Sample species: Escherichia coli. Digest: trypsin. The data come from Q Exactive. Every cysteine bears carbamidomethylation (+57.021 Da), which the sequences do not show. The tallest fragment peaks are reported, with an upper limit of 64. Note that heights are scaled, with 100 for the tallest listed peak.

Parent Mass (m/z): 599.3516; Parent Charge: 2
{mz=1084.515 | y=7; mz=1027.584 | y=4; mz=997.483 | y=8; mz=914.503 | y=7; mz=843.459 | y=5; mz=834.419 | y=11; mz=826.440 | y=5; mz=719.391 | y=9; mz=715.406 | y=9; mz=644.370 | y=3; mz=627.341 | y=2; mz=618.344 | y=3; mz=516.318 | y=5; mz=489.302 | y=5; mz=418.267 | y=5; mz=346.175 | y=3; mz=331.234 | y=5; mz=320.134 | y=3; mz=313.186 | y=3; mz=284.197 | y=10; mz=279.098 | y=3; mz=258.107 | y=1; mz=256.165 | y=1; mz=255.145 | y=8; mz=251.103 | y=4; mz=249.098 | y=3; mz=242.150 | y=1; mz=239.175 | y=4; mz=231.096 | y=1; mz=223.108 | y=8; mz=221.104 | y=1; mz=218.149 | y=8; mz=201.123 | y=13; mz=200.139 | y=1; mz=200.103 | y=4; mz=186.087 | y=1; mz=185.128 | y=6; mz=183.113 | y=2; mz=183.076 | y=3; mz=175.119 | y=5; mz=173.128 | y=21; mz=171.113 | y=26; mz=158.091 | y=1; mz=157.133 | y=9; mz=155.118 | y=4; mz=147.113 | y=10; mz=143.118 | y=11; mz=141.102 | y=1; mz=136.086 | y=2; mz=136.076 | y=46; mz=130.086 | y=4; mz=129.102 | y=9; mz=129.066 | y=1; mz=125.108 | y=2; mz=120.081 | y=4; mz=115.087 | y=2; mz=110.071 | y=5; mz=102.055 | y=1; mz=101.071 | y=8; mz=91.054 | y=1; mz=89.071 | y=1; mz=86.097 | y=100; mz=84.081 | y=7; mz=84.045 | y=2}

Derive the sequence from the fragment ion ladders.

The precursor, m/z 599.3516 with charge state 2+, has neutral mass 1196.689 Da.

y series | from C-terminus | start H2O + H+ (19.018):
y1 147.113: +128.095 = K
y2 218.149: +71.036 = A
y3 331.234: +113.085 = L/I
y5 516.318: +185.084 = maybe A + N, or G + Q; order not shown
y6 644.370: +128.052 = Q
y7 715.406: +71.036 = A
y8 843.459: +128.053 = Q
y9 914.503: +71.044 = A
y10 1027.584: +113.081 = L/I
The gap from the last y ion to the whole peptide (MH+) is 170.11, which corresponds to maybe A + V, or G + L/I; order not shown

The b series goes from the N-terminus, and its starting value is a proton (1.007):
b2 171.113: +170.106 = maybe A + V, or G + L/I; order not shown
b3 284.197: +113.084 = L/I

These steps get as far as [170.106 Da]LAQAQ[185.084 Da]LAK, leaving the gaps open. Read L as L or I.

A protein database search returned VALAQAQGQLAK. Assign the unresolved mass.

- VA: calculated 170.106, observed 170.106
- GQ: calculated 185.080, observed 185.084
Whole peptide: calculated 1196.688 Da, measured 1196.689.

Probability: 0.99
Assigned peaks:
147.113  y1
218.149  y2
331.234  y3
516.318  y5
644.370  y6
715.406  y7
843.459  y8
914.503  y9
1027.584  y10
171.113  b2
284.197  b3
129.102  y1-H2O
130.086  y1-NH3
200.139  y2-H2O
201.123  y2-NH3
627.341  y6-NH3
826.440  y8-NH3
143.118  a2
157.133  int. AL-CO
158.091  int. QG-CO
185.128  int. AL
186.087  int. QG
200.103  int. AQ
242.150  int. QL
256.165  int. ALA
313.186  int. LAQ
84.045  imm. Q-NH3
84.081  imm. K-NH3
86.097  imm. L/I
101.071  imm. Q
Likely co-fragmented peptide: LSYDTEASIAK/2 at m/z 599.30, with y4 418.267, y5 489.302, y6 618.344, y7 719.391, y8 834.419, y9 997.483, y10 1084.515